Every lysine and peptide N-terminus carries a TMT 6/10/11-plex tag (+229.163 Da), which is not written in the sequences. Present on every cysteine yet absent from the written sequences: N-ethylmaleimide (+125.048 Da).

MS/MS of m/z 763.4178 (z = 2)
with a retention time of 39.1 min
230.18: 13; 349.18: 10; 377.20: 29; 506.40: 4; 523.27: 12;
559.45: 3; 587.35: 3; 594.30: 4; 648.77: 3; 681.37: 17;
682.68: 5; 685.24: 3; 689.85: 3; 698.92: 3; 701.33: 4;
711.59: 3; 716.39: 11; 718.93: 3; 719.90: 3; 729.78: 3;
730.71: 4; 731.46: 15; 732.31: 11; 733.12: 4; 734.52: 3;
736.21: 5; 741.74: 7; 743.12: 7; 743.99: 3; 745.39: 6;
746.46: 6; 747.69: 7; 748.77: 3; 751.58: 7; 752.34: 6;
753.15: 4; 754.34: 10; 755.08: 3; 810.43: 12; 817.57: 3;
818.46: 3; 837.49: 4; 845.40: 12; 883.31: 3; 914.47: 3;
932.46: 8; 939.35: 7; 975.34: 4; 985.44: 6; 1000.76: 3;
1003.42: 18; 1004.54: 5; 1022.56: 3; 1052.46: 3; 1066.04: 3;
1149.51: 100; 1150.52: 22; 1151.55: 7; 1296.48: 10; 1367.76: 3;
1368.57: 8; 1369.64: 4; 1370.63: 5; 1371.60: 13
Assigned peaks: 349.18 a1, 377.20 b1, 523.27 y5, 559.45 a3, 587.35 b3, 594.30 y6, 681.37 y7, 716.39 b4, 754.34 precursor-H2O^2+, 810.43 y8, 817.57 a5, 845.40 b5, 914.47 b6-H2O, 932.46 b6, 939.35 y9, 985.44 b7-H2O, 1003.42 b7, 1004.54 b7 M+1, 1052.46 y10, 1149.51 y11, 1150.52 y11 M+1
Best candidate: FPLEESAPPGPR
Confidence: 0.99
Other candidates: none
PTMs: only the fixed ones
Formula: C67[13C]4H109N16[15N]O20
Monoisotopic mass: 1524.8139 Da
From protein: Protein PRRC2A (Prrc2a, Q7TSC1)
Location: 854-865
Observed mass: 1524.821 Da
Order taken from the database: P8-R12

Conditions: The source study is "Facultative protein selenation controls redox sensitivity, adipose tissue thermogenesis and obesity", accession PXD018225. The analysed material came from Mus musculus. Peptides were generated by digestion with trypsin. Instrument: LTQ Orbitrap Velos, CID. Low-resolution MS/MS; allow 0.5 m/z on fragment masses.